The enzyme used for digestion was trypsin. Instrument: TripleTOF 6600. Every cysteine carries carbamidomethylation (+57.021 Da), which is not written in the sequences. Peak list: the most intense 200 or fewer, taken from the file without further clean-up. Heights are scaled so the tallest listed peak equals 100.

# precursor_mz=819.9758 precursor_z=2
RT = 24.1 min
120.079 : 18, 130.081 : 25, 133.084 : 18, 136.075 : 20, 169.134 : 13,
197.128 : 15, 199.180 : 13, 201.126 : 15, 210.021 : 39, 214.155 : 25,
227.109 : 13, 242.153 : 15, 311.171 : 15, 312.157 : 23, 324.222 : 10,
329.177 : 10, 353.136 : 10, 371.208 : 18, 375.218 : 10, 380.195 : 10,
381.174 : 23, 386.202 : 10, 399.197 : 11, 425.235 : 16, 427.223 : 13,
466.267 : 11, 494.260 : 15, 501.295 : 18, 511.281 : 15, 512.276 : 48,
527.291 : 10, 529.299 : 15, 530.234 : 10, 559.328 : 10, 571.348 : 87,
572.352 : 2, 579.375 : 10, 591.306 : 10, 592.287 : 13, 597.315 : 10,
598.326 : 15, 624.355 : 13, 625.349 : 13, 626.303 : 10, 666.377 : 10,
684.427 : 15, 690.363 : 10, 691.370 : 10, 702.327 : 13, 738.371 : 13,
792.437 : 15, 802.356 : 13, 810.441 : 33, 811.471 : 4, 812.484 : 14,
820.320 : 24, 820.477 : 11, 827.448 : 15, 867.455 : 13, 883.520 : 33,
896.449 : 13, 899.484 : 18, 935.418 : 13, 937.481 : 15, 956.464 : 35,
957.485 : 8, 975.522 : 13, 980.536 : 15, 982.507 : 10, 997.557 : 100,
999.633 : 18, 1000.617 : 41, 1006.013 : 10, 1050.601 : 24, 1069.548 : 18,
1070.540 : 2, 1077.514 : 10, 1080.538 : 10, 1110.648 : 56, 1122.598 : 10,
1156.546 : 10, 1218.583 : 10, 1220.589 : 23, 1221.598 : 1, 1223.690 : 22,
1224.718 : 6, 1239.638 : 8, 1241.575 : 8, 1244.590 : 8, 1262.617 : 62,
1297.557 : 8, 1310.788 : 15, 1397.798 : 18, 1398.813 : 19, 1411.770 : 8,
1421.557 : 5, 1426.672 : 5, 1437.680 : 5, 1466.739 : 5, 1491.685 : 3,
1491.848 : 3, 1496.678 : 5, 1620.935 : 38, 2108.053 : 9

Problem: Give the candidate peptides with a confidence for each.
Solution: QLSSLLNAGALPVDLK, probability 99%

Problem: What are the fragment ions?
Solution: 214.155: a2, 242.153: b2, 311.171: b3-18, 312.157: b3-17, 329.177: b3, 375.218: y3, 425.235: internal-LPVD, 511.281: b5-18, 512.276: b5-17, 529.299: b5, 571.348: y5, 572.352: y5 isotope, 625.349: b6-17, 684.427: y6, 810.441: b8-17, 811.471: prec-17^2, 812.484: y8, 827.448: b8, 867.455: b9-17, 883.520: y9, 980.536: y10-17, 997.557: y10, 1050.601: b11-18, 1110.648: y11, 1310.788: y13, 1397.798: y14, 1398.813: y14 isotope

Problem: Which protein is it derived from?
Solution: Multifunctional fusion protein (secD, A0A9X7GF37), residues 228 to 243 (shared; other genes: 2).

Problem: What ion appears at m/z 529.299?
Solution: At m/z 529.299 the ion is b5, which denotes the first 5 residues (QLSSL), charge 1+.

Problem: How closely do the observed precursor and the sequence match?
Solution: m/z (calc) = 819.9749; error = +1.1 ppm.